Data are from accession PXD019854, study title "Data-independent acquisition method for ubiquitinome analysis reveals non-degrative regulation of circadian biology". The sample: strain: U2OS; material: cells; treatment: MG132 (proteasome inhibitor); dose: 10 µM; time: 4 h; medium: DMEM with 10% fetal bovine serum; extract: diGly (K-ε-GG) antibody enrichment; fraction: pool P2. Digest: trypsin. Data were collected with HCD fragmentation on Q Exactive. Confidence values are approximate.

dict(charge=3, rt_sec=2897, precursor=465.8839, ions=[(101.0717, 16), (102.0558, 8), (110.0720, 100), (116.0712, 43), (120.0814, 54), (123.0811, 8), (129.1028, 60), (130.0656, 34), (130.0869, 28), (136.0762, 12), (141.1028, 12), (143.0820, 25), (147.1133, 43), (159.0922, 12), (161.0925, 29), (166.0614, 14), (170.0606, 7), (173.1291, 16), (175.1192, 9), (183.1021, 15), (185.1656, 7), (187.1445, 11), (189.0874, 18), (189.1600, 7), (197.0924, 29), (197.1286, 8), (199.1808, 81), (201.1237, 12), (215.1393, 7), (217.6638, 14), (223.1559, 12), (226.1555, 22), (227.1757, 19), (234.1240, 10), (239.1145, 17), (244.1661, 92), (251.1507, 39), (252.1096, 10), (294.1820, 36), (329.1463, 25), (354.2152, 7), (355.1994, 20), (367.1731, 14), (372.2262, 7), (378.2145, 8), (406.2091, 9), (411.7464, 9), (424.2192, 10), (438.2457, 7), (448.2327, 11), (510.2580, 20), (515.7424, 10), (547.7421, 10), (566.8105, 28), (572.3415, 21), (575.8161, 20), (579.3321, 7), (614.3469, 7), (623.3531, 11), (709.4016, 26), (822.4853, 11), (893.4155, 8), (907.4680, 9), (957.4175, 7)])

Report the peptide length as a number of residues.
11 residues in total.

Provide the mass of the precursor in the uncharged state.
1394.630 Da [(m/z − 1.00728) × 3].

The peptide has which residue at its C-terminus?
K, lysine.

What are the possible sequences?
STLHNWM[Oxidation]SEFK
Est. probability: 99%

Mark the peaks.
{"H immonium": 110.0720, "y1-H2O": 129.1028, "F immonium": 120.0814, "y1": 147.1133, "y2": 294.1820, "a2": 161.0925, "y1-NH3": 130.0869, "y5++": 329.1463, "y4": 510.2580, "b2": 189.0874, "W immonium": 159.0922, "y8-CH4SO++": 515.7424, "y8++": 547.7421, "y7-CH4SO": 893.4155, "E immonium": 102.0558, "y7": 957.4175}

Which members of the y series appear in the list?
y1, y2, y4, y5, y7 and y8.

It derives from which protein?
SWI/SNF-related matrix-associated actin-dependent regulator of chromatin subfamily A member 5 (SMARCA5, O60264), residues 239 to 249.

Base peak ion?
That's H immonium at m/z 110.0720, in other words the immonium ion of histidine.